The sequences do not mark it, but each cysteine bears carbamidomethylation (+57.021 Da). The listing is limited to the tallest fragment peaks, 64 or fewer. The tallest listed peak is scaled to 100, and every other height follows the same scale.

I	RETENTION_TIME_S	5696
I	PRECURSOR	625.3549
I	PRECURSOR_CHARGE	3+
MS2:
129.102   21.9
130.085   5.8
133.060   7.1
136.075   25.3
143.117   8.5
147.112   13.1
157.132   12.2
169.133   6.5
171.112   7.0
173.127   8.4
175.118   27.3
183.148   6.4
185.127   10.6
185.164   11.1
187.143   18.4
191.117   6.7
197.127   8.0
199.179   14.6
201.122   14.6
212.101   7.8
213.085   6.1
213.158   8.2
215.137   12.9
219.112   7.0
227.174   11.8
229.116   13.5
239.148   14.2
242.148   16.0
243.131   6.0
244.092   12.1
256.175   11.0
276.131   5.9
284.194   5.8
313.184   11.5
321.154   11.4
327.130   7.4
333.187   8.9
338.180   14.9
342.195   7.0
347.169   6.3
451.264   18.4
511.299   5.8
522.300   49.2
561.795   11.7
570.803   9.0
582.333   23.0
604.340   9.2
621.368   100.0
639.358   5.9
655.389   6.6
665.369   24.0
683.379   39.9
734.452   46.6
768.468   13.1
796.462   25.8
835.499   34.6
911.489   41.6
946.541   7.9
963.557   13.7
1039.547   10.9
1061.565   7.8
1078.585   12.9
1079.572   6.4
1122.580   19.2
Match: VRPASATLDQTIVAIYR (confidence 0.99)
Modified residues: none; Monoisotopic mass: 1873.0421 Da; Precursor error: +0.4 ppm; Intensity explained: 80%; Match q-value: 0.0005; Neutral mass: 1873.043 Da; Stretches of unproven order: V1-R2, P3-S5
Peak labels:
ion	m/z
Imm-Y	136.075
internal VA-CO	143.117
internal AI-CO	157.132
internal VA	171.112
y1	175.118
internal AI	185.127
internal IV-CO	185.164
internal TL-CO	187.143
internal TL-H2O	197.127
internal LD-CO	201.122
internal IV	213.158
internal TL	215.137
internal LD	229.116
b2-NH3	239.148
internal DQ	244.092
b2	256.175
internal IVA	284.194
y2-NH3	321.154
b7-H2O++	333.187
y2	338.180
b7++	342.195
y3	451.264
b5	511.299
y4	522.300
b11-H2O++	561.795
b11++	570.803
b6	582.333
y5-NH3	604.340
y5	621.368
a7	655.389
b7-H2O	665.369
b7	683.379
y6	734.452
a8	768.468
b8	796.462
y7	835.499
b9	911.489
y8	963.557
b10	1039.547
y9-NH3	1061.565
y9	1078.585
b11-H2O	1122.580

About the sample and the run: Peptides were produced with trypsin as the protease. Spectra from Q Exactive Plus, fragmentation method HCD.